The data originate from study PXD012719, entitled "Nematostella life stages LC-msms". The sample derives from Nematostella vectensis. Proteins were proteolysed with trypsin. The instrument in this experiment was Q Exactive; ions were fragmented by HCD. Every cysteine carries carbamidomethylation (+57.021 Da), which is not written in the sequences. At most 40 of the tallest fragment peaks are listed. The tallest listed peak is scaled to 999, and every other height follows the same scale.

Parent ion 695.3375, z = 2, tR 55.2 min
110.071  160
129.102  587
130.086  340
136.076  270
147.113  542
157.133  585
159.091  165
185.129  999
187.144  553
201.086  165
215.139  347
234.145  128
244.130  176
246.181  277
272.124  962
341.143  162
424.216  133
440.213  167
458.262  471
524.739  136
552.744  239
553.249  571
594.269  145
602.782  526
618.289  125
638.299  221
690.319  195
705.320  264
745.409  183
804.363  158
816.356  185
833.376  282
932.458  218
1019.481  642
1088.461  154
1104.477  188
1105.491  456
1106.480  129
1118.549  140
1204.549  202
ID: GDVVSVQSCPDVK [very high]
Mods: only the fixed ones; Monoisotopic mass: 1388.6606 Da; Error: -0.1 ppm; Backbone bonds with an ion: 9 of 12; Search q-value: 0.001; Protein: vesicle-fusing ATPase (NEMVEDRAFT_v1g190325, A7SJ61); Location: 92-104; Protein's organism: Nematostella vectensis; Specificity: one end was not made by the enzyme
Ions assigned:
* 147.11 = y1 +K
* 246.18 = y2 +V
* 458.26 = y4 +PD
* 618.29 = y5 +C
* 705.32 = y6 +S
* 833.38 = y7 +Q
* 932.46 = y8 +V
* 1019.48 = y9 +S
* 1118.55 = y10 +V
* 272.12 = b3 +GDV
* 129.10 = y1-H2O
* 130.09 = y1-NH3
* 816.36 = y7-NH3
* 440.21 = b5-H2O
* 244.13 = a3